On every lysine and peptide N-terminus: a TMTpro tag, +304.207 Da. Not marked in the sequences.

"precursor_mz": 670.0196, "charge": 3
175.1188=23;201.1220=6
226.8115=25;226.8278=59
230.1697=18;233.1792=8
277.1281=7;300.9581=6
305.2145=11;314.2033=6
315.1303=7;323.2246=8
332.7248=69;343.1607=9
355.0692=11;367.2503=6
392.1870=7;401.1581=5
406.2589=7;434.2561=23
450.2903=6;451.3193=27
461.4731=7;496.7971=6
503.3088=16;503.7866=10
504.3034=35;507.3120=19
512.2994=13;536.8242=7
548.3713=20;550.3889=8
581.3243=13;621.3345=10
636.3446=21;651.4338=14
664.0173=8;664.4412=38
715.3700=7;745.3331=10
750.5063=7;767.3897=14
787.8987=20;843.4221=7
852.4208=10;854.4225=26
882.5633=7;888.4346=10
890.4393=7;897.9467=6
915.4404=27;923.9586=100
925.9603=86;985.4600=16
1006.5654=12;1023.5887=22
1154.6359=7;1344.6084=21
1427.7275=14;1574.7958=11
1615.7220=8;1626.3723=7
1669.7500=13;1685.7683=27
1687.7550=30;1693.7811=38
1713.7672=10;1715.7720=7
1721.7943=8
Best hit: EFGESMPFDGKR
Confidence in the match: 0.99
Chemical formula: C77[13C]14H140N18[15N]4O26S
Intensity explained: 33%
Bonds covered: 7 of 11
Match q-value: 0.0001
Neutral mass: 2007.037 Da
Interpreted peaks: 175.1188 = y1, 305.2145 = cleaved tag, 332.7248 = y3++, 406.2589 = a1, 434.2561 = b1, 503.7866 = y6-NH3++, 512.2994 = y6++, 581.3243 = b2, 621.3345 = y8++, 664.0173 = prec-H2O+++, 664.4412 = y3, 767.3897 = b4, 787.8987 = y11++, 854.4225 = b5, 985.4600 = b6, 1006.5654 = y6-NH3, 1023.5887 = y6, 1154.6359 = y7, 1344.6084 = b9, 1427.7275 = y10, 1574.7958 = y11

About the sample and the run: Digestion: trypsin. Mass spectrometer used: Orbitrap Fusion Lumos.